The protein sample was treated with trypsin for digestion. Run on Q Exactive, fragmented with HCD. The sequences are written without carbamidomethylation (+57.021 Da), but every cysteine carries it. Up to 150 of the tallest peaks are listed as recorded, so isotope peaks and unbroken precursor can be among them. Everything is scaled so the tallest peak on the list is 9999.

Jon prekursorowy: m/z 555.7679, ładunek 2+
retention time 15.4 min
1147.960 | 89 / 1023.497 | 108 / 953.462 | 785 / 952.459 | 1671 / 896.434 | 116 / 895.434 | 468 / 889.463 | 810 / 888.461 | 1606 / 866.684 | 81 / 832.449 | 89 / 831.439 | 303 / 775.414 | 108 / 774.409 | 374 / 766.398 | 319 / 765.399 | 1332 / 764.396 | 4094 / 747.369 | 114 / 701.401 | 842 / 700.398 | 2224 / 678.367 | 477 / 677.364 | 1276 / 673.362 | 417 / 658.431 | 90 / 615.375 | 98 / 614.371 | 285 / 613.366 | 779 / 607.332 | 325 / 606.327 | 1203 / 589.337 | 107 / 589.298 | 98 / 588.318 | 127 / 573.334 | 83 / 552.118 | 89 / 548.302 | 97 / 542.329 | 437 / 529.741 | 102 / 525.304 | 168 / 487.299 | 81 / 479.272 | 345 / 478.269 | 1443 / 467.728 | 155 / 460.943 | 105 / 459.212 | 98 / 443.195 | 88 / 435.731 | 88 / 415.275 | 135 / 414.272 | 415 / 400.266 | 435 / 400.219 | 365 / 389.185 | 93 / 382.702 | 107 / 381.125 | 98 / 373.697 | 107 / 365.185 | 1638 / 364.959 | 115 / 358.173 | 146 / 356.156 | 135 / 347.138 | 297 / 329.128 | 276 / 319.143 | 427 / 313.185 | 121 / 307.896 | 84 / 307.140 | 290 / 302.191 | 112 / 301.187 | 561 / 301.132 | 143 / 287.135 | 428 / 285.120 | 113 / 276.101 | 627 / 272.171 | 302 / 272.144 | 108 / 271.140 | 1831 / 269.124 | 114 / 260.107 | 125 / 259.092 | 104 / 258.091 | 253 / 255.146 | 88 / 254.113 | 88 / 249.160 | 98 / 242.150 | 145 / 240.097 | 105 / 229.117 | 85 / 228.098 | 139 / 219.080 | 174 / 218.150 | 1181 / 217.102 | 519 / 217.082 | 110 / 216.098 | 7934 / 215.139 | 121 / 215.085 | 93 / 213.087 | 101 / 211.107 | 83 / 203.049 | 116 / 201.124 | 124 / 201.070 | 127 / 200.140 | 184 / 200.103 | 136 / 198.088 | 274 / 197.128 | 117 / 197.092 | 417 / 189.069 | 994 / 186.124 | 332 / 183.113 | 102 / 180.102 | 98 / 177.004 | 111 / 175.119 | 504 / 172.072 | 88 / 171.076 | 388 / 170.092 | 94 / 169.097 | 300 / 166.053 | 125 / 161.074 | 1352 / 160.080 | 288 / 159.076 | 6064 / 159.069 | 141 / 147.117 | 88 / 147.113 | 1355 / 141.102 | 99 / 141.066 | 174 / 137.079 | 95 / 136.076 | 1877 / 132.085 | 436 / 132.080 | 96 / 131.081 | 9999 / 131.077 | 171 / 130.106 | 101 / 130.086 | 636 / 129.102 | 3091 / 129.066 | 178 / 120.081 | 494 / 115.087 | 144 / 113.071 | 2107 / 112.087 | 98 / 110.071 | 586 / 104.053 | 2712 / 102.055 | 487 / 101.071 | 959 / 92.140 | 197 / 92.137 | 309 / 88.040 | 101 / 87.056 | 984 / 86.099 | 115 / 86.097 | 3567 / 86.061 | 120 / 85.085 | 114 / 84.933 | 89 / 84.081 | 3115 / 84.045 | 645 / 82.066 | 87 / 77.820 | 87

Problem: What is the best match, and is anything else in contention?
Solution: SAGMSAQLM[Oxidation]AK, high, 99%

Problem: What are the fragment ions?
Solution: 84.045 (immonium Q-17); 84.081 (immonium K-17); 85.085 (immonium K-17 isotope); 86.097 (immonium L/I); 101.071 (immonium Q); 104.053 (immonium M); 129.066 (internal AG); 129.102 (y1-18); 130.086 (y1-17); 130.106 (y1-18 isotope); 131.081 (a2); 132.085 (a2 isotope); 141.066 (b2-18); 147.113 (y1); 159.076 (b2); 160.080 (b2 isotope); 161.074 (internal GM-28); 189.069 (internal GM); 198.088 (b3-18); 200.103 (internal AQ); 200.140 (y2-18); 201.070 (internal MS-18); 201.124 (y2-17); 216.098 (b3); 217.102 (b3 isotope); 218.150 (y2); 219.080 (internal MS); 242.150 (internal QL); 258.091 (internal GMS-18); 259.092 (internal GMS-18 isotope); 260.107 (internal AGM); 269.124 (internal SAQ-18); 276.101 (internal GMS); 287.135 (internal SAQ); 301.187 (y3-64); 302.191 (y3-64 isotope); 313.185 (internal AQL); 319.143 (a4); 329.128 (b4-18); 347.138 (b4); 365.185 (y3); 373.697 (y7-18^2); 382.702 (y7^2); 389.185 (internal QLM[Oxidation]); 400.219 (internal SAQL); 414.272 (y4-64); 415.275 (y4-64 isotope); 467.728 (y9-18^2); 478.269 (y4); 479.272 (y4 isotope); 542.329 (y5-64); 589.298 (y5-17); 606.327 (y5); 607.332 (y5 isotope); 613.366 (y6-64); 614.371 (y6-64 isotope); 615.375 (y6-64 2nd isotope); 677.364 (y6); 678.367 (y6 isotope); 700.398 (y7-64); 701.401 (y7-64 isotope); 747.369 (y7-17); 764.396 (y7); 765.399 (y7 isotope); 766.398 (y7 2nd isotope); 831.439 (y8-64); 832.449 (y8-64 isotope); 888.461 (y9-64); 889.463 (y9-64 isotope); 895.434 (y8); 896.434 (y8 isotope); 952.459 (y9); 953.462 (y9 isotope); 1023.497 (y10)

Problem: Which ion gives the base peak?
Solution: The peak at m/z 131.081 is assigned to a2, which represents the first 2 residues (SA), charge 1+, minus CO.

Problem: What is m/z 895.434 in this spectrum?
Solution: Peak at m/z 895.434, assigned y8: the last 8 residues (MSAQLMAK), charge 1+.

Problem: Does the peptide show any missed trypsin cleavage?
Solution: There are none.

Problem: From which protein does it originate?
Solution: Large ribosomal subunit protein uL2 (rplB, A0AAQ2UFK4), residues 158 to 168.